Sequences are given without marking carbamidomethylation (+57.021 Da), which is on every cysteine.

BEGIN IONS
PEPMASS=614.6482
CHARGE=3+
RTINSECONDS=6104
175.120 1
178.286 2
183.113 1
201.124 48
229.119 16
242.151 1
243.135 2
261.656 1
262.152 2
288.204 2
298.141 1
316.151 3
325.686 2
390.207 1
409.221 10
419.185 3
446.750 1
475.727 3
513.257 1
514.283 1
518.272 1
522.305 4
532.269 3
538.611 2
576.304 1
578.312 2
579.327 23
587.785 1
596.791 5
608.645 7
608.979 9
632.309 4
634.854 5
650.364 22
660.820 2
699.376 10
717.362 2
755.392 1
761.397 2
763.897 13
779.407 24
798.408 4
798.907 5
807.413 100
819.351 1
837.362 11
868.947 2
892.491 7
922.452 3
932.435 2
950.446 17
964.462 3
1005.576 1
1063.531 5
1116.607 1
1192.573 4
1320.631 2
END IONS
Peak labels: no assignments
Proposed sequence: not identified

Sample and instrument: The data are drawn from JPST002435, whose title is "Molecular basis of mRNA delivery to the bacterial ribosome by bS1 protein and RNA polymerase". Sampled organism(s): Escherichia coli. Sample conditions: fraction: peptide SEC fraction 9. The proteins had been digested by trypsin. Which instrument and fragmentation? Orbitrap Fusion Lumos and HCD.